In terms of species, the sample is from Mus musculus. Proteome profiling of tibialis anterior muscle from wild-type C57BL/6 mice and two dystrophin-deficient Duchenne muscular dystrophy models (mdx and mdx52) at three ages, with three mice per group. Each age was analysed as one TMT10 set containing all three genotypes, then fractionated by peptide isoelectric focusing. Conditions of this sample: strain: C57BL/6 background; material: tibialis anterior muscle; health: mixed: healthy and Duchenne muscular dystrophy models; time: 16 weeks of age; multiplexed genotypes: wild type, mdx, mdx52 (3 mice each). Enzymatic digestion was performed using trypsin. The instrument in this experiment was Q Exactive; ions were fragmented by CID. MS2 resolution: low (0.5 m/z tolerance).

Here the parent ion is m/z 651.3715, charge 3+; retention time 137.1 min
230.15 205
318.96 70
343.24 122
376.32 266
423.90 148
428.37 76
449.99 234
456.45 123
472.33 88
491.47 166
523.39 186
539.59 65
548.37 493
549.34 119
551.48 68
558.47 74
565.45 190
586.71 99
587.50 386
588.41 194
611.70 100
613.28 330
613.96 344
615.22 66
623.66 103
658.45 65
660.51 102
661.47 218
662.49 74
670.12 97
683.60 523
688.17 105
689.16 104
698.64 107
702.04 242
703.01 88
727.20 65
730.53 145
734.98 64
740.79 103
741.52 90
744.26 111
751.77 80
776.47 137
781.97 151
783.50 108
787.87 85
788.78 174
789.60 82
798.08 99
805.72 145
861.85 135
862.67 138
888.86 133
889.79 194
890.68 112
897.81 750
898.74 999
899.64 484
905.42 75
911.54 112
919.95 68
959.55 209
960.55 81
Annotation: y1 (376.32); y7++ (683.60); y9++ (805.72); b1 (343.24); b2 (472.33); b3 (587.50); b4 (730.53); b3 iso1 (588.41)
What it could be:
- [TMT6plex]-LEDE[Methyl]C[Carbamidomethyl]SELK[TMT6plex]K[TMT6plex], 0.90
Formula: C76[13C]12H149N16[15N]3O27S | Theoretical neutral mass: 1951.0905 Da | Precursor mass error: +1.1 ppm | Share of listed intensity explained: 17% | Bonds covered: 5 of 9 | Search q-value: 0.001